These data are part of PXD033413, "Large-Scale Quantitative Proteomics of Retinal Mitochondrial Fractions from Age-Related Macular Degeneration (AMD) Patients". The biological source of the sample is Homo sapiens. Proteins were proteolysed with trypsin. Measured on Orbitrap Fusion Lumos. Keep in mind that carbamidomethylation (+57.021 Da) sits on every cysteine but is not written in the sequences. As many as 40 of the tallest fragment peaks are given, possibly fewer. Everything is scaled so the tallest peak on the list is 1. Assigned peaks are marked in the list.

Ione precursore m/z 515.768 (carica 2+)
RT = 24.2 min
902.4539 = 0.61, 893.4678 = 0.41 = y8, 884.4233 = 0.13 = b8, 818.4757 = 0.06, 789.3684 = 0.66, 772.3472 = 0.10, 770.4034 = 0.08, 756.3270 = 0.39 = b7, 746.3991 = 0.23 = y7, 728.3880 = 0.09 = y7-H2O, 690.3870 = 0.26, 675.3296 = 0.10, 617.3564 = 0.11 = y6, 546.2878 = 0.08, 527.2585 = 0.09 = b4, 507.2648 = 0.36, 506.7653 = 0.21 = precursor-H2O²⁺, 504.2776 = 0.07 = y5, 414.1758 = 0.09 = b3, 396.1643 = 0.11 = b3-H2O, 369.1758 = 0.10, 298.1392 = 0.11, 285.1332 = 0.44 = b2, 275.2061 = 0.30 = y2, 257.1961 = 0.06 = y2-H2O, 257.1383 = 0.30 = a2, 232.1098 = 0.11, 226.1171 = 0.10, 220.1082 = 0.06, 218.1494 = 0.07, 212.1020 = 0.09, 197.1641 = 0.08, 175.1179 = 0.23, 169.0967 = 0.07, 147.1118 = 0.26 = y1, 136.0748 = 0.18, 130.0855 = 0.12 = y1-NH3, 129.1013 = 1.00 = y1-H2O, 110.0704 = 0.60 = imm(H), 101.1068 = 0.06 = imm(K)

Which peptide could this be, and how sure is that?
HFELGGDKK (99%)

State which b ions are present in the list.
b2, b3, b4, b7 and b8.

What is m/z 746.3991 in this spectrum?
Identity of m/z 746.3991: y7 - the last 7 residues (ELGGDKK), charge 1+.